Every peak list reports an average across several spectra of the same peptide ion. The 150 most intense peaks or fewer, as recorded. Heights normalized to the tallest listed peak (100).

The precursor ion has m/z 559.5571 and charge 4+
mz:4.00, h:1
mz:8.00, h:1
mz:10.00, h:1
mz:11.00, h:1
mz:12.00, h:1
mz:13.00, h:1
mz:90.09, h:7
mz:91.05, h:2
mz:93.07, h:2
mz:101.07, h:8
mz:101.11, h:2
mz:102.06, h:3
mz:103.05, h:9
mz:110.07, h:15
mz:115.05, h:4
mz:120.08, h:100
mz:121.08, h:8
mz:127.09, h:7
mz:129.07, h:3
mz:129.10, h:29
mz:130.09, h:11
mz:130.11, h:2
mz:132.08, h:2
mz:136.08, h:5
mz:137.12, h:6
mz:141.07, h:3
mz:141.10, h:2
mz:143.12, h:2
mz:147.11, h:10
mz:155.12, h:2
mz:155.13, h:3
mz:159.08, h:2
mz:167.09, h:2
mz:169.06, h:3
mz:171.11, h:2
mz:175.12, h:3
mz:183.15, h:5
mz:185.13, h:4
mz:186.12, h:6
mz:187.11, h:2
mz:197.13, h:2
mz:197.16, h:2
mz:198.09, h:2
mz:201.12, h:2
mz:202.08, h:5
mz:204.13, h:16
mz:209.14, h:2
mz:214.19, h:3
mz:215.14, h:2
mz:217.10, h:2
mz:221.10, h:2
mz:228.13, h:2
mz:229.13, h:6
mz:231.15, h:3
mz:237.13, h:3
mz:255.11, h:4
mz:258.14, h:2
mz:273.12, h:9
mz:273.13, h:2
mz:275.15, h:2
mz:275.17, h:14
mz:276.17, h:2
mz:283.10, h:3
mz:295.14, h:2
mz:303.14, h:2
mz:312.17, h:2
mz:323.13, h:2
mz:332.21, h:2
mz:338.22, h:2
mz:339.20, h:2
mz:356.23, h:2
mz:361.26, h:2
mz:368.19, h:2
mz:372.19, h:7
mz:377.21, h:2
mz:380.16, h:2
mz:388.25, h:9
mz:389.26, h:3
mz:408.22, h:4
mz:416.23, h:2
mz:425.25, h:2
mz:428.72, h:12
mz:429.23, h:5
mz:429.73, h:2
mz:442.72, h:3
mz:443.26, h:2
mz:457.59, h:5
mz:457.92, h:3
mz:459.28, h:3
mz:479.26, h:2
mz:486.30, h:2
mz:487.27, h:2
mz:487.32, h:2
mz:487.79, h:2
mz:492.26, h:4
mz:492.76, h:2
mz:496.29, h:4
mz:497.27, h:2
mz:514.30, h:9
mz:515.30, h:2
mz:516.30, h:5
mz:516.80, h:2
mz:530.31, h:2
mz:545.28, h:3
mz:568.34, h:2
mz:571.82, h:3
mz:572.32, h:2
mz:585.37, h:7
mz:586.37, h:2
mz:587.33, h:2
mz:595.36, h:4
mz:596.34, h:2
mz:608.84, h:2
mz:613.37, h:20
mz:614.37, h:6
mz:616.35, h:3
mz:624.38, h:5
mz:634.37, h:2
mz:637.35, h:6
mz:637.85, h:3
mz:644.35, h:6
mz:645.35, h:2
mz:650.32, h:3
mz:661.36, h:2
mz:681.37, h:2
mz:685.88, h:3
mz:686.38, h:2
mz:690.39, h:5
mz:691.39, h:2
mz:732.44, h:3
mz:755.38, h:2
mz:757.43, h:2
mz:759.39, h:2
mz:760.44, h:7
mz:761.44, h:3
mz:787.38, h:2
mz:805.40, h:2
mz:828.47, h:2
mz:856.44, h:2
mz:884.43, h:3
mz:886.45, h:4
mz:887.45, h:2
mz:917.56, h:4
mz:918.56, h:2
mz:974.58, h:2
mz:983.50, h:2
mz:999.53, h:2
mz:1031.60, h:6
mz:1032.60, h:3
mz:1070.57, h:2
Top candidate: KLNSAVFPGGQGGPLM(cam)HVIAGK (prob. 98%)
Mods: carbamidomethylation on M16; Share of listed intensity explained: 58%; Backbone bonds with an ion: 11 of 21; Species: Escherichia coli; Order taken from the database: K1-N3, P8-M16
Ion assignments: 101.07 (imm(Q)), 101.11 (a1), 110.07 (imm(H)), 115.05 (int(GG)), 120.08 (imm(F)), 121.08 (imm(F) isotope), 129.07 (int(AG)), 129.10 (y1-18), 130.09 (y1-17), 130.11 (y1-18 isotope), 141.07 (int(SA-18)), 143.12 (int(AV-28)), 147.11 (y1), 159.08 (int(SA)), 171.11 (int(AV)), 185.13 (int(IA)), 186.12 (y2-18), 187.11 (y2-17), 202.08 (int(NS)), 204.13 (y2), 209.14 (int(HV-28)), 214.19 (a2), 228.13 (int(LN)), 237.13 (int(HV)), 255.11 (int(NSA-18)), 258.14 (y3-17), 273.12 (int(NSA)), 275.17 (y3), 276.17 (y3 isotope), 338.22 (b3-18), 339.20 (b3-17), 356.23 (b3), 372.19 (int(NSAV)), 388.25 (y4), 389.26 (y4 isotope), 425.25 (b4-18), 443.26 (b4), 486.30 (a5), 487.32 (y5), 496.29 (b5-18), 497.27 (b5-17), 514.30 (b5), 515.30 (b5 isotope), 585.37 (a6), 586.37 (a6 isotope), 595.36 (b6-18), 596.34 (b6-17), 613.37 (b6), 614.37 (b6 isotope), 624.38 (y6), 732.44 (a7), 760.44 (b7), 761.44 (b7 isotope)

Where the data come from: Source organism: Escherichia coli. Fragmentation type: HCD.